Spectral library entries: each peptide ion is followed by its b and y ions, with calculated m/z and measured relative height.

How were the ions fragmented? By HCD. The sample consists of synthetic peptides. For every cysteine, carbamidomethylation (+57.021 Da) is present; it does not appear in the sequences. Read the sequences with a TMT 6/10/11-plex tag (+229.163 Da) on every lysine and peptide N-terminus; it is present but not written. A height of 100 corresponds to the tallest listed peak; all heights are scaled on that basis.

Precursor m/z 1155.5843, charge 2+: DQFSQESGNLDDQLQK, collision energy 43
345.197:100 b1,473.256:66 b2,376.276:52 y1,620.324:34 b3,
504.334:28 y2,707.356:23 b4,835.415:19 b5,964.457:16 b6,
617.418:14 y3,745.477:14 y4,860.504:7 y5,1222.554:5 b9,
1051.489:4 b7,1108.511:3 b8,975.531:2 y6,1565.692:2 b12,
1088.615:1 y7

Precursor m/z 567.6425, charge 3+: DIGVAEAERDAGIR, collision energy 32
643.333:100 b10²⁺,416.262:69 y4,444.238:50 y8²⁺,175.119:31 y1,
678.865:31 y13²⁺,707.362:31 b12²⁺,763.904:31 b13²⁺,614.371:25 b4,
344.198:19 y6²⁺,515.303:19 b3,685.408:19 b5,814.451:19 b6,
345.197:12 b1,531.289:12 y5,585.819:6 b9²⁺,622.323:6 y12²⁺

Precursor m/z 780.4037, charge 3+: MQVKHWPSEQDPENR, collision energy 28
515.257:100 y4,541.831:44 b5²⁺,1071.470:31 y9,912.977:25 b11²⁺,
289.162:20 y2,634.871:16 b6²⁺,175.119:15 y1,473.301:15 b4²⁺,
489.269:10 b2,361.211:7 b1,1082.655:7 b5,1257.549:7 y10,
588.338:6 b3,945.596:6 b4,791.434:4 b9²⁺,855.464:4 b10²⁺,
974.417:4 y8,1083.046:4 b14²⁺,1394.608:4 y11,683.397:3 b7²⁺,
887.385:2 y7,1026.025:2 b13²⁺

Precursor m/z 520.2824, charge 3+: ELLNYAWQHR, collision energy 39
699.424:100 b4,472.297:84 b2,175.119:80 y1,626.316:69 y4,
585.381:59 b3,359.213:37 b1,697.353:33 y5,440.236:32 y3,
312.178:19 y2,862.487:16 b5,860.416:10 y6,974.459:5 y7,
313.662:4 y4²⁺

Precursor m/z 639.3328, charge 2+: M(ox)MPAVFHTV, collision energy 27
580.793:100 b8²⁺,530.269:88 b7²⁺,922.473:57 b6,110.071:41 imm H,
775.404:37 b5,356.193:32 y3,503.261:12 y4,219.134:10 y2,
676.336:8 b4,508.246:6 b2,1059.532:5 b7,602.330:2 y5,
770.420:2 y7

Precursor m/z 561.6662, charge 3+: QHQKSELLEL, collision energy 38
598.843:100 b6²⁺,655.385:75 b7²⁺,711.927:24 b8²⁺,490.806:15 b4²⁺,
132.102:14 y1,495.288:12 b2,312.177:10 b3²⁺,776.448:9 b9²⁺,
358.229:8 b1,534.322:7 b5²⁺,248.147:3 b2²⁺,261.145:2 y2,
623.346:2 b3

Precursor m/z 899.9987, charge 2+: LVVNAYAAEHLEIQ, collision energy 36
1160.651:100 b9,649.359:88 b10²⁺,770.422:79 b12²⁺,726.471:52 b5,
960.572:40 b7,1031.609:40 b8,705.901:38 b11²⁺,889.534:32 b6,
343.254:26 b1,655.434:23 b4,442.323:21 b2,541.391:17 b3,
147.076:15 y1,260.160:10 y2,826.964:9 b13²⁺